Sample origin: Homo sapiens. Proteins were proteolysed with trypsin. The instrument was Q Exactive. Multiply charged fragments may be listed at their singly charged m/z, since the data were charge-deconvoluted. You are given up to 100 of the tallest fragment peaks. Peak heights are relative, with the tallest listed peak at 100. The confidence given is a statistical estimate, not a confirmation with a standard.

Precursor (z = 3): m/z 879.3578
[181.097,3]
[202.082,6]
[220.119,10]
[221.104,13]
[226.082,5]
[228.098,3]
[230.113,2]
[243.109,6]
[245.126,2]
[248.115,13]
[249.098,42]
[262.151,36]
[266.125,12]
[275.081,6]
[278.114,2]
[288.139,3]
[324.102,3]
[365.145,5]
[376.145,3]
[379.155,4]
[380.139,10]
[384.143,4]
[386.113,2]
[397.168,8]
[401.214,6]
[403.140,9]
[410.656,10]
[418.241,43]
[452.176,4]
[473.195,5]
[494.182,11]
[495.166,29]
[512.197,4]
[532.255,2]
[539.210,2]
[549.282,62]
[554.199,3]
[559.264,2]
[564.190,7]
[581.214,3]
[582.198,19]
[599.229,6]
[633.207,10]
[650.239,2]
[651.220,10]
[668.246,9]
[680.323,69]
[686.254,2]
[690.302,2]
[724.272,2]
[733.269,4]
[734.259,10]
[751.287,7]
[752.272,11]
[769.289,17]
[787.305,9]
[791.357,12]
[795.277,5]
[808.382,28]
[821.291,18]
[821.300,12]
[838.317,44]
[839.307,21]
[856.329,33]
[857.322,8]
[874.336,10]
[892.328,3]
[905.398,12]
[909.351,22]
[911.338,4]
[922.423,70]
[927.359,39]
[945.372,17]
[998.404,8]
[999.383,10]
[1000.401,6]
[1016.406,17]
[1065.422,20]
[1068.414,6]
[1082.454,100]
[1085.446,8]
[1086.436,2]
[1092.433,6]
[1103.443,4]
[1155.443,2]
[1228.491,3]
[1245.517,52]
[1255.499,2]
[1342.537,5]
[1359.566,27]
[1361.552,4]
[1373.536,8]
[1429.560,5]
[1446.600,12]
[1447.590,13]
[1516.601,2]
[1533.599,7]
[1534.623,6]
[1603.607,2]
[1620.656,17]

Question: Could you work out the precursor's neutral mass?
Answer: Multiplying (m/z − 1.00728) by 3 gives a neutral mass of 2635.052 Da.

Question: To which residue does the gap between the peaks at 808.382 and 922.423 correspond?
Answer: The two peaks differ by 114.041; this matches asparagine (N), residue mass 114.043.

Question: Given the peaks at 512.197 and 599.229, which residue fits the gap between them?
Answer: Delta = 87.032; match: serine (S) (residue mass 87.032).

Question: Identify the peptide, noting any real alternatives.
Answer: QHMDSSTSAASSSNYC[Carbamidomethyl]NQMMK[Formyl]SR (90%)

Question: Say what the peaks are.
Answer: 202.082 -> internal-SN, 230.113 -> internal-SAA, 243.109 -> internal-NQ, 245.126 -> y2-NH3, 248.115 -> b2-H2O, 249.098 -> b2-NH3, 262.151 -> y2, 266.125 -> b2, 275.081 -> internal-C[Carbamidomethyl]N, 278.114 -> internal-NY, 288.139 -> internal-MK[Formyl], 324.102 -> internal-YC[Carbamidomethyl], 365.145 -> internal-SNY, 376.145 -> internal-SSSN, 379.155 -> b3-H2O, 380.139 -> b3-NH3, 397.168 -> b3, 401.214 -> y3-NH3, 403.140 -> internal-C[Carbamidomethyl]NQ, 418.241 -> y3, 452.176 -> internal-SSNY, 473.195 -> b9^2, 494.182 -> b4-H2O, 495.166 -> b4-NH3, 512.197 -> b4, 532.255 -> y4-NH3, 549.282 -> y4, 581.214 -> b5-H2O, 582.198 -> b5-NH3, 599.229 -> b5, 668.246 -> b6-H2O, 680.323 -> y5, 686.254 -> b6, 769.289 -> b7-H2O, 787.305 -> b7, 791.357 -> y6-NH3, 808.382 -> y6, 856.329 -> b8-H2O, 874.336 -> b8, 905.398 -> y7-NH3, 922.423 -> y7, 927.359 -> b9-H2O, 945.372 -> b9, 998.404 -> b10-H2O, 999.383 -> b10-NH3, 1016.406 -> b10, 1065.422 -> y8-NH3, 1082.454 -> y8, 1103.443 -> b11, 1228.491 -> y9-NH3, 1245.517 -> y9, 1342.537 -> y10-NH3, 1359.566 -> y10, 1373.536 -> b14-H2O, 1429.560 -> y11-NH3, 1446.600 -> y11, 1516.601 -> y12-NH3, 1620.656 -> y13

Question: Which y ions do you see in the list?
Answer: y2, y3, y4, y5, y6, y7, y8, y9, y10, y11 and y13.

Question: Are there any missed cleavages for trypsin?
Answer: No missed sites.

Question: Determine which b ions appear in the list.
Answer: b2, b3, b4, b5, b6, b7, b8, b9, b10 and b11.